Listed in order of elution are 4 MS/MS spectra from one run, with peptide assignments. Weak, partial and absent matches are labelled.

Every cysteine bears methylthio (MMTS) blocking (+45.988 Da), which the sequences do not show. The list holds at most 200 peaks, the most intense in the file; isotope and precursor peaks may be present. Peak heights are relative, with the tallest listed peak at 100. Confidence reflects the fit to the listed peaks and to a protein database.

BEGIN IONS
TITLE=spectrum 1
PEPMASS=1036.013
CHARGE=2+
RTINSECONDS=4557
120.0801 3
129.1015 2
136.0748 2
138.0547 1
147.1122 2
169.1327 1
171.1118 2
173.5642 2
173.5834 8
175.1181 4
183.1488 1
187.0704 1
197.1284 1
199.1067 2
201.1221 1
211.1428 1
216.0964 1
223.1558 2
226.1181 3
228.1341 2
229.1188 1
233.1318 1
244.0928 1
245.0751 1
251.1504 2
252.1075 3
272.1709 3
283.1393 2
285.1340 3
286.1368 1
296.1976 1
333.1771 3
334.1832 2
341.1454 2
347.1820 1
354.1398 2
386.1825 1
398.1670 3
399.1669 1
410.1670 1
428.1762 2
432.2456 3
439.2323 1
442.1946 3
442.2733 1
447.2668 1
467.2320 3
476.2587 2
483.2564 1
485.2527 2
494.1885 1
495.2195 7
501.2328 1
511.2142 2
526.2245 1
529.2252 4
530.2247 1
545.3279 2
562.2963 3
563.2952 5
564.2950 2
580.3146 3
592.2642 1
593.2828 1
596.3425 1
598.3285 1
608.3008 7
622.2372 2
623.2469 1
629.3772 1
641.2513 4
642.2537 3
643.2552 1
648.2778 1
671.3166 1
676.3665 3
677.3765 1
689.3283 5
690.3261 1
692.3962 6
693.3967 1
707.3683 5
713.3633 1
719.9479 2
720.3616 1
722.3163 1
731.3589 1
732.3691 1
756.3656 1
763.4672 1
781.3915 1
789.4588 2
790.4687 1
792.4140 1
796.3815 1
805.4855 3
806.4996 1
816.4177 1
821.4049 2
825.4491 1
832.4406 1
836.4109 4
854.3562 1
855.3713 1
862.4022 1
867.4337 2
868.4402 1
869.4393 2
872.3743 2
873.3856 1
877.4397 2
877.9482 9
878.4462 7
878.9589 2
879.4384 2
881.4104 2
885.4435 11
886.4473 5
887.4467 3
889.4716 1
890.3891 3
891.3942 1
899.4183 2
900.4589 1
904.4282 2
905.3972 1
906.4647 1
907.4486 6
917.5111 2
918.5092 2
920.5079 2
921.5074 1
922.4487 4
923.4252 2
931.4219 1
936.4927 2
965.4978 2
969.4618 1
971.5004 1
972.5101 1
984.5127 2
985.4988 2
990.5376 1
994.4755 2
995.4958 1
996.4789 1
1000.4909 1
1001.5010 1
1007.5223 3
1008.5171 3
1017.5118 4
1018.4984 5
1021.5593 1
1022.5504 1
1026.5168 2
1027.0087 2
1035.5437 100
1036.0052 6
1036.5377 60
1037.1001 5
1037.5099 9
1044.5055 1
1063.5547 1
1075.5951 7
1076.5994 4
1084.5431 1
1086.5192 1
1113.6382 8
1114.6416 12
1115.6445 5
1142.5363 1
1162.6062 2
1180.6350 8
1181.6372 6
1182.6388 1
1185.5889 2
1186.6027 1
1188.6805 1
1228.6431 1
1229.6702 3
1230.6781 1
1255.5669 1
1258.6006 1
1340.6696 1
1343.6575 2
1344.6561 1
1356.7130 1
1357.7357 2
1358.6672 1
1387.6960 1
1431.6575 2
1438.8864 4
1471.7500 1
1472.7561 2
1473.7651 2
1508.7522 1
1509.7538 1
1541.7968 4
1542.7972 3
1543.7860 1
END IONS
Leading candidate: TPQDSPTYPVVPVHLDGTF isolated at M+1
Match confidence: probable, 90%
Matched peaks:
* 120.08 = Imm-F
* 136.07 = Imm-Y
* 171.11 = a2
* 199.11 = b2
* 296.20 = int. PVV
* 341.15 = int. PQD
* 428.18 = int. PQDS
* 442.19 = b4
* 501.23 = a5
* 511.21 = b5-H2O
* 529.23 = b5
* 530.22 = b5 isotope
* 562.30 = int. PVHLD
* 563.30 = int. PVHLD isotope
* 564.30 = int. PVHLD 2nd isotope
* 629.38 = int. PVVPVH
* 671.32 = y6-H2O
* 689.33 = y6
* 690.33 = y6 isotope
* 816.42 = b15++
* 867.43 = y8-H2O
* 868.44 = y8-H2O isotope
* 872.37 = b8-H2O
* 873.39 = b8-H2O isotope
* 885.44 = y8
* 886.45 = y8 isotope
* 887.45 = y8 2nd isotope
* 890.39 = b8
* 891.39 = b8 isotope
* 984.51 = y9
* 1026.52 = precursor-H2O++
* 1086.52 = b10
* 1180.64 = y11
* 1181.64 = y11 isotope
* 1182.64 = y11 2nd isotope
* 1185.59 = b11
* 1186.60 = b11 isotope
* 1541.80 = y14
* 1542.80 = y14 isotope

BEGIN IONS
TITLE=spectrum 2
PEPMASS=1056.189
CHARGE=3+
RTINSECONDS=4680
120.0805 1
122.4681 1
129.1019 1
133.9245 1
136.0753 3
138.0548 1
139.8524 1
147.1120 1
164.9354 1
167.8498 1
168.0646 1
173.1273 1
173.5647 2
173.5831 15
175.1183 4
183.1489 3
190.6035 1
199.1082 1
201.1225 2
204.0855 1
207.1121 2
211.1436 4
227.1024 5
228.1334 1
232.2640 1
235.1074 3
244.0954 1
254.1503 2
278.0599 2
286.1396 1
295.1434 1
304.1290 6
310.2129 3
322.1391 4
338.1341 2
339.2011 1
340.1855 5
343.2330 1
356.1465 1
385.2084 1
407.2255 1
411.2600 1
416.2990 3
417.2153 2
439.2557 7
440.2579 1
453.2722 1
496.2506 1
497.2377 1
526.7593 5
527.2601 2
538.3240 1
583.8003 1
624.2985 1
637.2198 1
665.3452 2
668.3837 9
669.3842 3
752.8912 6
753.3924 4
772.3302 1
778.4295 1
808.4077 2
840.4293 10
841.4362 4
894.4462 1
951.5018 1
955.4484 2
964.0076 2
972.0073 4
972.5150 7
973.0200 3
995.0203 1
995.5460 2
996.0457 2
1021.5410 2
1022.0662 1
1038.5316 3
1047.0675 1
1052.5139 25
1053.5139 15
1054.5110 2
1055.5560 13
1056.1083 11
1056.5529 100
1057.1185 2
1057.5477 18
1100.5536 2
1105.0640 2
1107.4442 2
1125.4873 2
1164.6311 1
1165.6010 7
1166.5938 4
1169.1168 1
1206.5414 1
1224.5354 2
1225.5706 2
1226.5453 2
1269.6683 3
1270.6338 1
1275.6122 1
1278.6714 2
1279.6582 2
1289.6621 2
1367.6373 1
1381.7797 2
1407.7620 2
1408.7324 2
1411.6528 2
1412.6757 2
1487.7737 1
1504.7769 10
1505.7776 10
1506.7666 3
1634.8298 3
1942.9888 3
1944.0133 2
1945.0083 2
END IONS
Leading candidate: YASICQQN(deam)GIVPIVEPEILPDGDHDLKR
Match confidence: likely, 80%
Close rivals: YASICQ(deam)QNGIVPIVEPEILPDGDHDLKR (unlikely, 5%)
Matched peaks for the first candidate:
* 136.08 = Imm-Y
* 173.13 = int. SI-CO
* 175.12 = y1
* 183.15 = int. PI-CO
* 199.11 = int. EP-CO
* 201.12 = int. SI
* 207.11 = a2
* 211.14 = int. PI
* 227.10 = int. EP
* 235.11 = b2
* 278.06 = int. CQ
* 286.14 = int. N(deam)GI
* 304.13 = b3-H2O
* 310.21 = int. IVP
* 322.14 = b3
* 338.13 = int. EPE-H2O
* 340.19 = int. PEI
* 356.15 = int. EPE
* 385.21 = int. N(deam)GIV
* 416.30 = y3
* 417.22 = b4-H2O
* 439.26 = int. PIVE
* 440.26 = int. PIVE isotope
* 453.27 = int. PEIL
* 526.76 = y9++
* 527.26 = y9++ isotope
* 637.22 = int. PDGDHD
* 665.35 = int. PIVEPE
* 668.38 = y5
* 669.38 = y5 isotope
* 752.89 = y13++
* 753.39 = y13++ isotope
* 808.41 = y14-H2O++
* 840.43 = y7
* 841.44 = y7 isotope
* 955.45 = y8
* 972.01 = y17++
* 972.52 = y17++ isotope
* 973.02 = y17++ 2nd isotope
* 1021.54 = y18++
* 1052.51 = y9
* 1053.51 = y9 isotope
* 1054.51 = y9 2nd isotope
* 1107.44 = b10-H2O
* 1125.49 = b10
* 1165.60 = y10
* 1206.54 = b11-H2O
* 1224.54 = b11
* 1278.67 = y11
* 1367.64 = b25-NH3++
* 1487.77 = y13-NH3
* 1504.78 = y13
* 1505.78 = y13 isotope
* 1942.99 = y17

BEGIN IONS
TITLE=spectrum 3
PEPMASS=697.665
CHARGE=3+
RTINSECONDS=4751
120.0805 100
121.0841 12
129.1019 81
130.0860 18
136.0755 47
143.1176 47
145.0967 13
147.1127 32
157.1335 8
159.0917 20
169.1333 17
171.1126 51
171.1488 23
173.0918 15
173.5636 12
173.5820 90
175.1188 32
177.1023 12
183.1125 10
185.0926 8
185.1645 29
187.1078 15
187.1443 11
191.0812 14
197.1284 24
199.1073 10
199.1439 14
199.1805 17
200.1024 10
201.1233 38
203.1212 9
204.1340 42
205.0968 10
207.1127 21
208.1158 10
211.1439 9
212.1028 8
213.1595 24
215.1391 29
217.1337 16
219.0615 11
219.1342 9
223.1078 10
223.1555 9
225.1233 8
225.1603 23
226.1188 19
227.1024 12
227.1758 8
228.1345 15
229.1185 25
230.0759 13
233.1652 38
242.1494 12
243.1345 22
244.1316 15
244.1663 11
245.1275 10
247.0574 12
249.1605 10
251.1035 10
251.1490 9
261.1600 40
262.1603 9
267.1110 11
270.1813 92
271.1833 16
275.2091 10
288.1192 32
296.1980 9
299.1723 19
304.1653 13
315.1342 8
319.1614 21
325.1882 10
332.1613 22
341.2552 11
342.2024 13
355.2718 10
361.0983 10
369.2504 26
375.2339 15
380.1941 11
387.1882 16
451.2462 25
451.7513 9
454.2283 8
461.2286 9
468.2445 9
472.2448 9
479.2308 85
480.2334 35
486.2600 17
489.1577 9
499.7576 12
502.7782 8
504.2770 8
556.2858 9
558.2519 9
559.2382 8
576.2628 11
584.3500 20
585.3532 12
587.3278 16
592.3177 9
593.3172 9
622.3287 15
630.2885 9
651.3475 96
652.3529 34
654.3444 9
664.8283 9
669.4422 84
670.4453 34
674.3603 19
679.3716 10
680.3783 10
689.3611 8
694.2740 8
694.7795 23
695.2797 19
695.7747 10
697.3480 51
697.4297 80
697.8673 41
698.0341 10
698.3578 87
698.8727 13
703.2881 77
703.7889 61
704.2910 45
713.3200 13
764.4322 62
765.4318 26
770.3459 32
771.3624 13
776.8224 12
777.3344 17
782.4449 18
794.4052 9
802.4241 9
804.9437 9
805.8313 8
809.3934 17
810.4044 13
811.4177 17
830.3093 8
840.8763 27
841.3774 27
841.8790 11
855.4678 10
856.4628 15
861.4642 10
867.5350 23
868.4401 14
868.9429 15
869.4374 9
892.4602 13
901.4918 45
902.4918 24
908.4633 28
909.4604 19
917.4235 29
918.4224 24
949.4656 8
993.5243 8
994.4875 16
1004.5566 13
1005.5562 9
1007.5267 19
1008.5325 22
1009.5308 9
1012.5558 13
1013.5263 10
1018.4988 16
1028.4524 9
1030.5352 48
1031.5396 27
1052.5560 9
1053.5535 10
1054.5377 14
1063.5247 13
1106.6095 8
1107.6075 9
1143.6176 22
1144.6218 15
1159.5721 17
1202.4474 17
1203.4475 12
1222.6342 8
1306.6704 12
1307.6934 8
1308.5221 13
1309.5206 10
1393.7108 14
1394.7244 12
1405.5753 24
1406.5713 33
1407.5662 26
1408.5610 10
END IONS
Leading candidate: GLVVLGFPCNQFGHQEN(deam)GK
Match confidence: confident, 99%
Matched peaks:
* 120.08 = Imm-F
* 121.08 = Imm-F isotope
* 129.10 = y1-H2O
* 130.09 = y1-NH3
* 143.12 = a2
* 147.11 = y1
* 171.11 = b2
* 187.11 = y2-NH3
* 204.13 = y2
* 270.18 = b3
* 271.18 = b3 isotope
* 319.16 = y3
* 341.26 = a4
* 361.10 = int. PCN
* 369.25 = b4
* 489.16 = int. PCNQ
* 558.25 = y5-H2O
* 559.24 = y5-NH3
* 576.26 = y5
* 694.27 = y12-H2O++
* 694.78 = y12-NH3++
* 695.28 = y12-NH3++ isotope
* 703.29 = y12++
* 703.79 = y12++ isotope
* 704.29 = y12++ 2nd isotope
* 713.32 = y6
* 770.35 = y7
* 776.82 = y13++
* 917.42 = y8
* 918.42 = y8 isotope
* 1028.45 = y9-NH3
* 1308.52 = y11
* 1309.52 = y11 isotope
* 1405.58 = y12
* 1406.57 = y12 isotope
* 1407.57 = y12 2nd isotope
* 1408.56 = y12 3rd isotope

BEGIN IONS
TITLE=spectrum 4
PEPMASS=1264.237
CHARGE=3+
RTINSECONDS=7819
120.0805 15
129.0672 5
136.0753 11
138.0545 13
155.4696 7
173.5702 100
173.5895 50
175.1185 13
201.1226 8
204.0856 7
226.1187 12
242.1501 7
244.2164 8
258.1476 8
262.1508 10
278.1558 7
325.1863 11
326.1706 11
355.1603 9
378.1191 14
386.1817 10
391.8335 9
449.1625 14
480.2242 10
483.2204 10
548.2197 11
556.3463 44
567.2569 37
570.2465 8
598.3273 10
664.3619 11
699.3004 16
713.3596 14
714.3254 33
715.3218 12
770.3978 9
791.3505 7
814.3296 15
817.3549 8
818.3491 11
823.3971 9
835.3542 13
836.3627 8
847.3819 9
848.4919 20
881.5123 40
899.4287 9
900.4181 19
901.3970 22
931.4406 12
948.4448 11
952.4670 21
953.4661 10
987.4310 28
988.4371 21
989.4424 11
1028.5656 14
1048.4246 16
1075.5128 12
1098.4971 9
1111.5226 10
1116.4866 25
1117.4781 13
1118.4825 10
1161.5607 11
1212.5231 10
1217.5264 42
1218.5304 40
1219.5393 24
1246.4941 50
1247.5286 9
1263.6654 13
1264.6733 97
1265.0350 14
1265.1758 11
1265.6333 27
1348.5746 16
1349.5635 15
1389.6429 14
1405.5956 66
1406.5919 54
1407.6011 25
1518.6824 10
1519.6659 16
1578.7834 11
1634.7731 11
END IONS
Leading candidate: CLDAVSSLLYLSPEQQTDDFLGMTESWFSSMSR isolated at M+1
Match confidence: confident, 98%
Matched peaks:
* 120.08 = Imm-F
* 136.08 = Imm-Y
* 175.12 = y1
* 258.15 = int. AVS
* 262.15 = y2
* 355.16 = int. PEQ
* 378.12 = b3
* 480.22 = y4
* 483.22 = int. PEQQ
* 548.22 = b5
* 567.26 = y5
* 699.30 = int. PEQQTD
* 714.33 = y6
* 817.35 = b8-H2O
* 835.35 = b8
* 836.36 = b8 isotope
* 900.42 = y7
* 948.44 = b9
* 987.43 = y8
* 988.44 = y8 isotope
* 989.44 = y8 2nd isotope
* 1111.52 = b10
* 1116.49 = y9
* 1217.53 = y10
* 1218.53 = y10 isotope
* 1219.54 = y10 2nd isotope
* 1348.57 = y11
* 1405.60 = y12
* 1406.59 = y12 isotope
* 1407.60 = y12 2nd isotope
* 1518.68 = y13

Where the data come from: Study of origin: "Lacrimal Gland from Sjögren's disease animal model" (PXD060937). Biological source: Mus musculus. For digestion, trypsin was used. Run on Orbitrap Fusion ETD, fragmented with HCD.